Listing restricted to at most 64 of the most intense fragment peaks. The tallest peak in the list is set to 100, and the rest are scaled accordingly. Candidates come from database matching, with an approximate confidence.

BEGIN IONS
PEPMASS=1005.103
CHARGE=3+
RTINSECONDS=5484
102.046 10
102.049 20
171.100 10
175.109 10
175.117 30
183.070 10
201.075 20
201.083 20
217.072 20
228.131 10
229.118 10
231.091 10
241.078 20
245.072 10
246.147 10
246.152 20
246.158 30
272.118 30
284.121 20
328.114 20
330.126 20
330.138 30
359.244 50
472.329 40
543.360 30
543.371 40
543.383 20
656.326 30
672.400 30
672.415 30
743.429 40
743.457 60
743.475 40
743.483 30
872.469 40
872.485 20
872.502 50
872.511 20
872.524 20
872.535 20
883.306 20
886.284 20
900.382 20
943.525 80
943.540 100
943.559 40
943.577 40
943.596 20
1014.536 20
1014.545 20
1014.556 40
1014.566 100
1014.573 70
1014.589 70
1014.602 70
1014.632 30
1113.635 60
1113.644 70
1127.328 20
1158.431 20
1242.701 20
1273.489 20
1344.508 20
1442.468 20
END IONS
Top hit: RGEDS[+79.9663]EEDEEDAEEAEVAAEAEALLAR, 99%
Modifications: phosphorylation on S5; Elemental formula: C117H186N33O58P; Calculated monoisotopic mass: 3012.2357 Da; Cleavages seen: 13 of 26; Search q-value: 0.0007; Protein's organism: Chlamydomonas reinhardtii; Measured neutral mass: 3012.287 Da
Ion assignments: y1 at 175.117; y2 at 246.158; y3 at 359.244; y4 at 472.329; y5 at 543.360; y6 at 672.400; y7 at 743.429; y8 at 872.485; b15++ at 886.284; y9 at 943.525; y10 at 1014.556; y11 at 1113.635; b10-H3PO4 at 1158.431; b12-H3PO4 at 1344.508; b12 at 1442.468

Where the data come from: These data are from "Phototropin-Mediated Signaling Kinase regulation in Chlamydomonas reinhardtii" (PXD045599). This sample is of Chlamydomonas reinhardtii origin. Digestion was done with trypsin. Recorded on TripleTOF 5600.